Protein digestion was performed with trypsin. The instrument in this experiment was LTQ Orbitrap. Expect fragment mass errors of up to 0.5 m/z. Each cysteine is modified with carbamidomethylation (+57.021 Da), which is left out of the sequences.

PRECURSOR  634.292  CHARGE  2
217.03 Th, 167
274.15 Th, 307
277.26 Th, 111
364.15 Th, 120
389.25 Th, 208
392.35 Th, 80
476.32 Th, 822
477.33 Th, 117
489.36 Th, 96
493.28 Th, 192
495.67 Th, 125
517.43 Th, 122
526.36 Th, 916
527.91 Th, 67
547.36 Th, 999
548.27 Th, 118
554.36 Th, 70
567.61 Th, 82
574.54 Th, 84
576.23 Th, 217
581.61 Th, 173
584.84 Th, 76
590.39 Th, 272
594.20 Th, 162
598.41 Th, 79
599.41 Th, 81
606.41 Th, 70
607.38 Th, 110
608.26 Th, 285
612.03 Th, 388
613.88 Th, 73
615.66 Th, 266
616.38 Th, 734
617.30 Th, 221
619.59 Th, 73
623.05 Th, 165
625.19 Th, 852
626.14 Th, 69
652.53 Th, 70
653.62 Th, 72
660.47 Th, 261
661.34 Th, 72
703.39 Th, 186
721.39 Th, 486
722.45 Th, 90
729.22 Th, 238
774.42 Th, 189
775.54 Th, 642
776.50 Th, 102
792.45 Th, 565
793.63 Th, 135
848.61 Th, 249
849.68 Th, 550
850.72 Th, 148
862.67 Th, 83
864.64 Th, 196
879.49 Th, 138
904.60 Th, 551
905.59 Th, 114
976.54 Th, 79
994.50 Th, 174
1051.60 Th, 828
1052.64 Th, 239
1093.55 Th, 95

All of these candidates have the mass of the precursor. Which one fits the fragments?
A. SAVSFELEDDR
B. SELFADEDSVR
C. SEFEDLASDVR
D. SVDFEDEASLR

Candidate C, SEFEDLASDVR. Compare the matched b and y ions: 3 for A, 11 for B, 19 for C and 2 for D.

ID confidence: 0.99
Peak annotations: 389.25 = y3, 476.32 = y4, 547.36 = y5, 660.47 = y6, 775.54 = y7, 904.60 = y8, 1051.60 = y9, 526.36 = y9++, 217.03 = b2, 364.15 = b3, 493.28 = b4, 608.26 = b5, 721.39 = b6, 792.45 = b7, 879.49 = b8, 994.50 = b9, 1093.55 = b10, 703.39 = b6-H2O, 774.42 = b7-H2O, 976.54 = b9-H2O, 274.15 = y2 or y5++, 625.19 = p-H2O++, 477.33 = y4 M+1, 548.27 = y5 M+1, 661.34 = y6 M+1, 722.45 = b6 M+1, 776.50 = y7 M+1, 793.63 = b7 M+1, 905.59 = y8 M+1, 1052.64 = y9 M+1